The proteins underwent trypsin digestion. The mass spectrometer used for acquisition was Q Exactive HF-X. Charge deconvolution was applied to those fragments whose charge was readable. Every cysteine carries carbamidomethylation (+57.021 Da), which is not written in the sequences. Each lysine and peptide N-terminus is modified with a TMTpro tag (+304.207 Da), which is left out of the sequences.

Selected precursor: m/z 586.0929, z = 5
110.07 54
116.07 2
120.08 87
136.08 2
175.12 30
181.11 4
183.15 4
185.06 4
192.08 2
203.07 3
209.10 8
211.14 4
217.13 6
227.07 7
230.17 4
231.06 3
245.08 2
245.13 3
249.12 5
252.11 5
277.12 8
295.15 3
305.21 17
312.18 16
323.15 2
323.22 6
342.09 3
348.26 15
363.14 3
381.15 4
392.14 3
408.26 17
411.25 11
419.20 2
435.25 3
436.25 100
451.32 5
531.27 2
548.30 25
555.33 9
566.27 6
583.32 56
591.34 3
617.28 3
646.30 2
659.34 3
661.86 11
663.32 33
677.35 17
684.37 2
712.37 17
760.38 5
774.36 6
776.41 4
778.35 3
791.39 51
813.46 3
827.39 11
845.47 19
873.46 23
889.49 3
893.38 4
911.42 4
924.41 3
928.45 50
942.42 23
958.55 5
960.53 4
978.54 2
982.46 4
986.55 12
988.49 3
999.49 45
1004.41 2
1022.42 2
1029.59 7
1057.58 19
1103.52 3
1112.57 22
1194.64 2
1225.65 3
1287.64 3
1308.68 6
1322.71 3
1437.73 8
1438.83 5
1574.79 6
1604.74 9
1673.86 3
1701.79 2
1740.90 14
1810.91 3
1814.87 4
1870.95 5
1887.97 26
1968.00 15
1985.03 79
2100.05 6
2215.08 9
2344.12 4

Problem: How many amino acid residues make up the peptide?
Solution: Peptide length = 21 residues.

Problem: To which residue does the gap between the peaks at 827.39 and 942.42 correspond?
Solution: The step is 115.03; aspartate (D) has residue mass 115.03 and matches it.

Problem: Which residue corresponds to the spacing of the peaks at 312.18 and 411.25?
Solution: gap=99.07; residue=valine (V); residue mass=99.07

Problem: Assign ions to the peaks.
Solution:
175.12	y1
312.18	y2
411.25	y3
548.30	y4
677.35	y5
791.39	y6
928.45	y7
999.49	y8
1112.57	y9
1225.65	y10
1322.71	y11
661.86	y11++
1437.73	y12
1740.90	y14
1887.97	y15
1985.03	y16
2100.05	y17
2215.08	y18
2344.12	y19
436.25	b1
583.32	b2
712.37	b3
827.39	b4
942.42	b5
1604.74	b10
1701.79	b11
1814.87	b12
295.15	y2-NH3
531.27	y4-NH3
659.34	y5-H2O
774.36	y6-NH3
911.42	y7-NH3
982.46	y8-NH3
1870.95	y15-NH3
1968.00	y16-NH3
924.41	b5-H2O
408.26	a1
555.33	a2
684.37	a3
181.11	int. AH-CO
183.15	int. PL-CO
203.07	int. DD-CO
209.10	int. AH
211.14	int. PL
217.13	int. PF-CO
227.07	int. ED-H2O
231.06	int. DD
245.08	int. ED
245.13	int. PF
249.12	int. FE-CO
252.11	int. HN
277.12	int. FE
323.15	int. AHN
363.14	int. HNE-H2O
381.15	int. HNE
392.14	int. FED
419.20	int. FRD
566.27	int. FFRD
663.32	int. PFFRD
760.38	int. PFFRDP
110.07	imm H
120.08	imm F
305.21	intact tag

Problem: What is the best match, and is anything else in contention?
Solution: MFEDDPFFRDPLIAHNEHVHR, 99%

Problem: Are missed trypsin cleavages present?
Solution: 1 missed: after R9.